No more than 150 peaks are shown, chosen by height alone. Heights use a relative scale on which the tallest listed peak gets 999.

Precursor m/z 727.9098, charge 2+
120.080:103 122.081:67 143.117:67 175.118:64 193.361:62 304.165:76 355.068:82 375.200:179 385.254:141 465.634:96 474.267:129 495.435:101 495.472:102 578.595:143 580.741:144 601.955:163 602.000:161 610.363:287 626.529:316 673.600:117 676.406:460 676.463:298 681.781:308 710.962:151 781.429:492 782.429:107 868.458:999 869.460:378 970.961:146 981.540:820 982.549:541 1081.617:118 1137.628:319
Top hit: AVFGVISGNPQPIR (confident, 99%)
Modifications: none
Precursor mass error: +0.6 ppm
Explained intensity: 61%
Bond coverage: 8 of 13
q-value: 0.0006
Protein: Uncharacterized protein (SS50377_13781, V6LR75)
Observed mass: 1453.805 Da
Identified fragments: 120.080 (imm F) | 143.117 (a2) | 175.118 (y1) | 304.165 (internal-VFG) | 375.200 (b4) | 385.254 (y3) | 474.267 (b5) | 610.363 (y5) | 781.429 (y7) | 782.429 (y7+i) | 868.458 (y8) | 869.460 (y8+i) | 981.540 (y9) | 982.549 (y9+i) | 1137.628 (y11)

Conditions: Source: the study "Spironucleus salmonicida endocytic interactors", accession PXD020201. The sample comes from Spironucleus salmonicida. Sample conditions: extract: native anti-HA co-immunoprecipitation eluate. Digestion: trypsin. The experiment used Orbitrap Fusion Lumos as its mass spectrometer.